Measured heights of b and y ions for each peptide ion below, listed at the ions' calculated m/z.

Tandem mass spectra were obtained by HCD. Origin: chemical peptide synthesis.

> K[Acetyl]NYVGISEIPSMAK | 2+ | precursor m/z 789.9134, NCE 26
147.113 50 y1+
218.150 50 y2+
285.156 480 b2+
349.190 30 y3+
436.222 20 y4+
448.219 689 b3+
533.275 789 y5+
547.287 180 b4+
604.309 50 b5+
646.359 120 y6+
717.393 70 b6+
775.402 70 y7+
804.425 10 b7+
862.434 410 y8+
933.468 40 b8+
975.518 140 y9+
1032.539 999 y10+
1046.552 50 b9+
1131.608 390 y11+
1294.671 300 y12+
1408.714 60 y13+

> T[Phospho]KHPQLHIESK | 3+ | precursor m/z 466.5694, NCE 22
147.113 10 y1+
234.145 70 y2+
447.175 10 b3+
476.271 260 y4+
544.796 999 y9++
582.782 10 b9++
608.844 10 y10++
613.330 10 y5+
726.414 10 y6+
854.473 10 y7+
951.526 20 y8+

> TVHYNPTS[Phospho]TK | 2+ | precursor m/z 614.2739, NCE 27
147.113 100 y1+
201.123 130 b2+
248.160 120 y2+
338.182 639 b3+
415.159 60 y3+
501.246 150 b4+
514.216 999 y8++
563.750 70 y9++
613.259 140 y5+
615.289 250 b5+
727.302 130 y6+
813.389 40 b7+
890.366 330 y7+
1027.424 160 y8+

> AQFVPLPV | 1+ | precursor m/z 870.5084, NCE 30
200.103 370 b2+
215.139 999 y2+
328.223 30 y3+
347.171 649 b3+
425.276 170 y4+
446.240 120 b4+
524.344 30 y5+
543.293 30 b5+
656.377 30 b6+